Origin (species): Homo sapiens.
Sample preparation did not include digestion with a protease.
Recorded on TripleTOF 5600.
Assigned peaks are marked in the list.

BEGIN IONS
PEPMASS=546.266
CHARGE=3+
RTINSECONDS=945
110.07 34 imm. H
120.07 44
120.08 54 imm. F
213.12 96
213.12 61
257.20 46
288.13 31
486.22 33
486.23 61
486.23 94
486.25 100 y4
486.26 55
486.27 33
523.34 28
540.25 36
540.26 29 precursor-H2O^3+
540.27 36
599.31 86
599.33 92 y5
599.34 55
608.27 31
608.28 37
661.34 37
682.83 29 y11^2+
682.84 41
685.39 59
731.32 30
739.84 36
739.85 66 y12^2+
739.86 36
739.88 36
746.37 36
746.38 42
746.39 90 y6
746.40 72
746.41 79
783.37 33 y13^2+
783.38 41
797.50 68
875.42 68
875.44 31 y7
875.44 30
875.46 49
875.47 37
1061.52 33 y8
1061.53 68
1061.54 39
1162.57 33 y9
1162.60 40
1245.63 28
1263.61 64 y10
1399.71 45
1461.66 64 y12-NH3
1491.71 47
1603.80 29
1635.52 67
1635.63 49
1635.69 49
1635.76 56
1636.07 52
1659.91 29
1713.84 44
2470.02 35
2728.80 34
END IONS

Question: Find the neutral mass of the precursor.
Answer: The neutral mass is 1635.776 Da, from (m/z − 1.00728) × 3.

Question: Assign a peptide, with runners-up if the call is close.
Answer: ASNTTTWEFISSHR (prob. 0.99)

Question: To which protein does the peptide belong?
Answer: Palmitoyltransferase ZDHHC12 (ZDHHC12, Q96GR4), residues 206 to 219.